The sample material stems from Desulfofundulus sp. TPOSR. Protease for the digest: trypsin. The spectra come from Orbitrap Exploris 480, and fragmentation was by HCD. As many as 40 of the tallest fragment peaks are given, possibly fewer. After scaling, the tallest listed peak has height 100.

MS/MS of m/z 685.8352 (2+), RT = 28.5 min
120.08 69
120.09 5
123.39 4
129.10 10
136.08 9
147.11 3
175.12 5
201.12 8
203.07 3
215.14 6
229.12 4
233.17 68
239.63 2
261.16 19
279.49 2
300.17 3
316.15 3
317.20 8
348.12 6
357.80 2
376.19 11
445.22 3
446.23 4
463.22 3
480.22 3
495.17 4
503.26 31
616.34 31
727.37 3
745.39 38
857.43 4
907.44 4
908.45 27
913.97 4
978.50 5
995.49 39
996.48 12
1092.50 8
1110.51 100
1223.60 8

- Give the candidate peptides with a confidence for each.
  FLDSYELGEAAR
Confidence: almost certain

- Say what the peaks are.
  {"120.08": "imm. F", "136.08": "imm. Y", "175.12": "y(1)", "201.12": "int LD-CO", "203.07": "int DS", "229.12": "int LD", "233.17": "a(2)", "261.16": "b(2)", "300.17": "y(3)-NH3", "316.15": "int LDS", "317.20": "y(3)", "376.19": "b(3)", "445.22": "b(4)-H2O", "463.22": "b(4)", "495.17": "int DSYE", "503.26": "y(5)", "616.34": "y(6)", "745.39": "y(7)", "908.45": "y(8)", "995.49": "y(9)", "1092.50": "y(10)-H2O", "1110.51": "y(10)", "1223.60": "y(11)"}

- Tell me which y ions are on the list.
  y1, y3, y5, y6, y7, y8, y9, y10 and y11.